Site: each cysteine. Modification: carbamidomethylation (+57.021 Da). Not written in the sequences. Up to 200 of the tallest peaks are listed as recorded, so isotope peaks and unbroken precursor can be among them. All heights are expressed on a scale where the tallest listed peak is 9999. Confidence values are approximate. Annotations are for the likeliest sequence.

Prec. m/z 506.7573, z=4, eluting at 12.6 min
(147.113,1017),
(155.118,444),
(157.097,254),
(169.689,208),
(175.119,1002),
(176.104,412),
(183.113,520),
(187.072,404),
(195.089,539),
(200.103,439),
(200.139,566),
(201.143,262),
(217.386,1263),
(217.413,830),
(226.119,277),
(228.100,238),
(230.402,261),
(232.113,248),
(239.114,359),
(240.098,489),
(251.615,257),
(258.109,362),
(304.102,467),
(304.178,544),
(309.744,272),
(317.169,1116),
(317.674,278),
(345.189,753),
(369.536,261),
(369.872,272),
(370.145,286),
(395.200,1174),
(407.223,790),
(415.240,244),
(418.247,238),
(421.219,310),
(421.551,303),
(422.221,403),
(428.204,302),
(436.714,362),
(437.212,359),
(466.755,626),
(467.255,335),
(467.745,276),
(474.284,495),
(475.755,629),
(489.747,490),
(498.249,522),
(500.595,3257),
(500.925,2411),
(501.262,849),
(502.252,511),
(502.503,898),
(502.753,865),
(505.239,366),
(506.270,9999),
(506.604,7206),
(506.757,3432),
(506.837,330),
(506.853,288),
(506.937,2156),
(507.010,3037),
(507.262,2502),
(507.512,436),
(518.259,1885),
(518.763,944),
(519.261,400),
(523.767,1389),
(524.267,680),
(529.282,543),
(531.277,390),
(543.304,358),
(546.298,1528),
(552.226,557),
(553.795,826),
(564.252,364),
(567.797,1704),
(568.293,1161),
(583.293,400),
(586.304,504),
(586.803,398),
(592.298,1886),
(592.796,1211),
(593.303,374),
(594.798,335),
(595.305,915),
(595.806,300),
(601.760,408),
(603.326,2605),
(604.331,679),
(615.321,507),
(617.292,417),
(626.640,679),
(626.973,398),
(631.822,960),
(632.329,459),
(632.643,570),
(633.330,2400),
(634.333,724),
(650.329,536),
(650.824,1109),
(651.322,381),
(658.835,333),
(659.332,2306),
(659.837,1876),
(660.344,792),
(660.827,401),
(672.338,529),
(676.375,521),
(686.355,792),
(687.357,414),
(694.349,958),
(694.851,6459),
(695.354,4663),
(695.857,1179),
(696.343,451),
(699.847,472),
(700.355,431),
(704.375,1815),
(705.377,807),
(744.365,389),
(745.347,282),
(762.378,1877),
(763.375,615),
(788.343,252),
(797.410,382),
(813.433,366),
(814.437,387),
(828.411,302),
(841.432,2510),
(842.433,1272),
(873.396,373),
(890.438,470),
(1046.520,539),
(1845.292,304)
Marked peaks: -
Candidate: none found

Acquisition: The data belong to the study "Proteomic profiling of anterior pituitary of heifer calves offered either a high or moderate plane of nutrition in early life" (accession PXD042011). The sample was taken from Bos taurus. The study asks how an enhanced plane of nutrition in early life affects the anterior pituitary proteome of heifer calves. Calves were fed a high or moderate plane of nutrition from 3 to 21 weeks of age. Anterior pituitary tissue was then harvested for label-free proteomics. Sample conditions: material: anterior pituitary; treatment: high plane of nutrition; time: 21 weeks of age. The digestion used trypsin. Fragmentation by HCD; spectra measured on Q Exactive HF.